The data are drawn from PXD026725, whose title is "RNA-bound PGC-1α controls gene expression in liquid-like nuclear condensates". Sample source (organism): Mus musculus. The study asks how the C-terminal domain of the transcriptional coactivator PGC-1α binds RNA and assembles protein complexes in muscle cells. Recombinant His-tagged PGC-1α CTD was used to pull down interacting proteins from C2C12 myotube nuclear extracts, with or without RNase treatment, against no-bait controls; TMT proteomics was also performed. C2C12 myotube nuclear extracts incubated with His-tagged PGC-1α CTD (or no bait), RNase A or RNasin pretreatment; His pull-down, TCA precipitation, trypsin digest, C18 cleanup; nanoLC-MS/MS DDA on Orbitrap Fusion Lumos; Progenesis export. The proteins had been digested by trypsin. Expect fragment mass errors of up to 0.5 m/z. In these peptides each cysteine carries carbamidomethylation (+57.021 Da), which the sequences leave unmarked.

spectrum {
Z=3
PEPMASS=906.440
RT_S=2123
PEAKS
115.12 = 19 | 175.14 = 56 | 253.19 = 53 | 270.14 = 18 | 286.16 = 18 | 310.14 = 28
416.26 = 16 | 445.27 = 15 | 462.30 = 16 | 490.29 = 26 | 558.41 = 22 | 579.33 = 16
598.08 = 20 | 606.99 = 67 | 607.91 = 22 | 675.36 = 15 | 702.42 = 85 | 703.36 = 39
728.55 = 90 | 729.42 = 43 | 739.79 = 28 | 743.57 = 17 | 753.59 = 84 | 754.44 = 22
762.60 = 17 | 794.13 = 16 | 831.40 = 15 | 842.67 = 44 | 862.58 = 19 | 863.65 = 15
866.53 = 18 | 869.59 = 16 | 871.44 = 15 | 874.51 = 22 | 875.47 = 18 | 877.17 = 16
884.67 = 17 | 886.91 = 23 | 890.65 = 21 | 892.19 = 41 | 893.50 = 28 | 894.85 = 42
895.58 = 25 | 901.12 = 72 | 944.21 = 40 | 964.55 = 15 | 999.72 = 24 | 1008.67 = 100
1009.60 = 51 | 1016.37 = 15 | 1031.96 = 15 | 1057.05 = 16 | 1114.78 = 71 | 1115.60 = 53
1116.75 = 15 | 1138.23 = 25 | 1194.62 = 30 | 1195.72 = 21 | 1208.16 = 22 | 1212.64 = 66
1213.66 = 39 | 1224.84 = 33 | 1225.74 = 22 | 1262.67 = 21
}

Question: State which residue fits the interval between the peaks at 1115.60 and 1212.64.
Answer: Here the gap is 97.04, a match for proline (P) with its residue mass of 97.05.

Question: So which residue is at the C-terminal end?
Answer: Arginine, written R.

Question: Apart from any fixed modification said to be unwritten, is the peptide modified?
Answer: No, none.

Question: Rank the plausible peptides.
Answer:
#1 LRGYPDETNSESRPPQQSCVLQR [99%]

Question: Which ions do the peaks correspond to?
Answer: y1+ at 175.14 | b2-NH3+ at 253.19 | b2+ at 270.14 | y2-NH3+ at 286.16 | b3-NH3+ at 310.14 | y3+ at 416.26 | a4+ at 462.30 | b4+ at 490.29 | y10++ at 606.99 | y5+ at 675.36 | b6+ at 702.42 | b6+ 13C at 703.36 | y12++ at 728.55 | y19+++ at 743.57 | b13++ at 753.59 | b7+ at 831.40 | y15++ at 893.50 | y16++ at 944.21 | y17++ at 1008.67 | y18-H2O++ at 1057.05 | y19++ at 1114.78 | y9+ at 1115.60 | y9+ 13C at 1116.75 | y10-H2O+ at 1194.62 | y10-H2O+ 13C at 1195.72 | b21++ at 1208.16 | y10+ at 1212.64 | y10+ 13C at 1213.66 | y21++ at 1224.84 | b11+ at 1262.67

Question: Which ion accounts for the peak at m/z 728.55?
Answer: The peak at m/z 728.55 is assigned to y12++, which represents the last 12 residues (SRPPQQSCVLQR), charge 2+.

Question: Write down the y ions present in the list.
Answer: y1, y3, y5, y9, y10, y12, y15, y16, y17, y19 and y21.